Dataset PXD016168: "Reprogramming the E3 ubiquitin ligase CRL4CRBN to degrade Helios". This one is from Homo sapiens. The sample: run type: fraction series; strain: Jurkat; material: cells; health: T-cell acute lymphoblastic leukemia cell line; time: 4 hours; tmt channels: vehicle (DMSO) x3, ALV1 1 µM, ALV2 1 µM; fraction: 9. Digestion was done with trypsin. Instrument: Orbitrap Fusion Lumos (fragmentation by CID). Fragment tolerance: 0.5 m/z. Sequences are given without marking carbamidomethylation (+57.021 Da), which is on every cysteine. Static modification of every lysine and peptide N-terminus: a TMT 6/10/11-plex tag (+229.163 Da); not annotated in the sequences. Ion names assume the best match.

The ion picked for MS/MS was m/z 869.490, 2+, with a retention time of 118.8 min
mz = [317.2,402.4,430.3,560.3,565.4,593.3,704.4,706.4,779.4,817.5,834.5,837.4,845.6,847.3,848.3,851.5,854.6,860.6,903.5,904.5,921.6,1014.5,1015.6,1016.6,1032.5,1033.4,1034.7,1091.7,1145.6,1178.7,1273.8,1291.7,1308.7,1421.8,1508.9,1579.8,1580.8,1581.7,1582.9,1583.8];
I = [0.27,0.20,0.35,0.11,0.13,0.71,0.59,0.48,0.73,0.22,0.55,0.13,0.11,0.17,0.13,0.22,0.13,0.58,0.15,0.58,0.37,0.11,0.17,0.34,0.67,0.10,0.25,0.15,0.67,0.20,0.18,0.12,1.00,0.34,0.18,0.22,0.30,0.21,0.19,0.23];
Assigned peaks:
  560.3 y5
  704.4 y7 +GS
  904.5 y9 +SI
  1032.5 y10 +Q
  1145.6 y11 +I
  1308.7 y12 +Y
  1421.8 y13 +I
  317.2 b1 +S
  430.3 b2 +I
  593.3 b3 +Y
  706.4 b4 +I
  834.5 b5 +Q
  921.6 b6 +S
  1034.7 b7 +I
  1091.7 b8 +G
  1178.7 b9 +S
  1014.5 y10-H2O
  1015.6 y10-NH3
  903.5 b6-H2O
  1016.6 b7-H2O
  1273.8 b10-H2O
  402.4 a2
  565.4 a3
  817.5 y8 or b5-NH3
  1291.7 b10 or y12-NH3
  860.6 p-H2O^2+
  1033.4 y10 iso1
Candidate sequences:
  SIYIQSIGSLGNTR [0.99]
Modifications: only the fixed ones
Bond coverage: 9 of 13
Protein match: Archaemetzincin-2 (AMZ2, Q86W34)
Species: Homo sapiens